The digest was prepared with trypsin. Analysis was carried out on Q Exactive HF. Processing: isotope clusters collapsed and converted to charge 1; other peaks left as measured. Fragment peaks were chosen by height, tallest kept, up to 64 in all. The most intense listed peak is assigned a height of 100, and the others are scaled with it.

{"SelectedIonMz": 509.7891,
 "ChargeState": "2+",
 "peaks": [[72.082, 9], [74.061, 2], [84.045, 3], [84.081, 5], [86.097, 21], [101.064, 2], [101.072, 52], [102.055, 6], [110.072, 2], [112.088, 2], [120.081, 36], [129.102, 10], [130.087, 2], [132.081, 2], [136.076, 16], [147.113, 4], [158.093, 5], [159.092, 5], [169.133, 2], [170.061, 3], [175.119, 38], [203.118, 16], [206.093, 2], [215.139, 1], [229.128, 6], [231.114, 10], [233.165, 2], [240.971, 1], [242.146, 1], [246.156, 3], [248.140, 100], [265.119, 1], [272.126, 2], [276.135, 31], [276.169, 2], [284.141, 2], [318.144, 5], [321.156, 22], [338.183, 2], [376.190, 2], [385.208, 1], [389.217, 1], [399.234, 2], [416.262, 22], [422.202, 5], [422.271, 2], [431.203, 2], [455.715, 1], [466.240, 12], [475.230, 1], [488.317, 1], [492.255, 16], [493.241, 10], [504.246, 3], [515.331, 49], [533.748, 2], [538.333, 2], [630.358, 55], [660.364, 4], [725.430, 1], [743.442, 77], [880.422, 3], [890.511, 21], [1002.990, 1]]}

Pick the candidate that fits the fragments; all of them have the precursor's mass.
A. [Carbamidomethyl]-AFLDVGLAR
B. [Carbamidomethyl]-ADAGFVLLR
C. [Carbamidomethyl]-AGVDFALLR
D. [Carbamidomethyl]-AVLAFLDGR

A, i.e. [Carbamidomethyl]-AFLDVGLAR.

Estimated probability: 0.85
Fragment matches:
- 72.082: V immonium
- 86.097: L/I immonium
- 101.072: a(1)
- 112.088: R-NH3 immonium
- 120.081: F immonium
- 158.093: y(1)-NH3
- 175.119: y(1)
- 229.128: y(2)-NH3
- 246.156: y(2)
- 248.140: a(2)
- 272.126: int DVG
- 276.135: b(2)
- 376.190: int FLD
- 385.208: int LDVG
- 389.217: b(3)
- 399.234: y(4)-NH3
- 416.262: y(4)
- 504.246: b(4)
- 515.331: y(5)
- 630.358: y(6)
- 725.430: y(7)-H2O
- 743.442: y(7)
- 890.511: y(8)